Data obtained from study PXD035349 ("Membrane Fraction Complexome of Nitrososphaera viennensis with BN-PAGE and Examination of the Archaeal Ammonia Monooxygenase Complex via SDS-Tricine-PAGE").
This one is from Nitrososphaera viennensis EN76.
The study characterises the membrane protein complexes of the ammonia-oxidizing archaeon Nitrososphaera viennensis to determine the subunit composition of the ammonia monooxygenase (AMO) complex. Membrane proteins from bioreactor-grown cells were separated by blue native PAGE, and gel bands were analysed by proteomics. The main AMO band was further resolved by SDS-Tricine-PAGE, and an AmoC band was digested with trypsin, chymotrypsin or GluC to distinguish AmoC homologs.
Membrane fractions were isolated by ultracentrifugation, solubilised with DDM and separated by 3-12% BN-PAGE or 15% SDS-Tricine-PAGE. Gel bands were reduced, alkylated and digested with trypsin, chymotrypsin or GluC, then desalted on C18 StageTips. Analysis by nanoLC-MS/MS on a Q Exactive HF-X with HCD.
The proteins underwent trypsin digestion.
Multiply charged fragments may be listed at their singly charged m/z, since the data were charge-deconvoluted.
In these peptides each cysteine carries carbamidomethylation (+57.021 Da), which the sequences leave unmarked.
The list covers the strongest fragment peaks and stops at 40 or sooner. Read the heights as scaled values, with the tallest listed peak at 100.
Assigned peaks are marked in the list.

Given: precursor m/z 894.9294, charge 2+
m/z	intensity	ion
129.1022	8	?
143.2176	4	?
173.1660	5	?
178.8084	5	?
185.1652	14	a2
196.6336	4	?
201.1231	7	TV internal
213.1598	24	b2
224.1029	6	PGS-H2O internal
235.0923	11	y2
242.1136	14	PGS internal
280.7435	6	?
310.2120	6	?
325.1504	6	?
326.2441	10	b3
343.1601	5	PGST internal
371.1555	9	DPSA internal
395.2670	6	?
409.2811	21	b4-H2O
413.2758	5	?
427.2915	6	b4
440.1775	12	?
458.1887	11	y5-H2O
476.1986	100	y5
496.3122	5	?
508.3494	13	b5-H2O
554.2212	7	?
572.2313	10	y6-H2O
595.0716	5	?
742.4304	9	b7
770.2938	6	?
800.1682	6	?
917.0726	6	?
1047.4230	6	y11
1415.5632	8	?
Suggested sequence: VILTVTDPSADSNPGSTD (probable)
PTMs: none
Precursor error: +1.0 ppm
Intensity explained: 71%
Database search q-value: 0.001
From protein: Uncharacterized protein (NVIE_016740, A0A060HS03)
Protein's organism: Nitrososphaera viennensis
Peptide ends: one end was not made by the enzyme
Residues the ladder does not order: V1-I2, V5-D7, P8-N13, P14-S16, T17-D18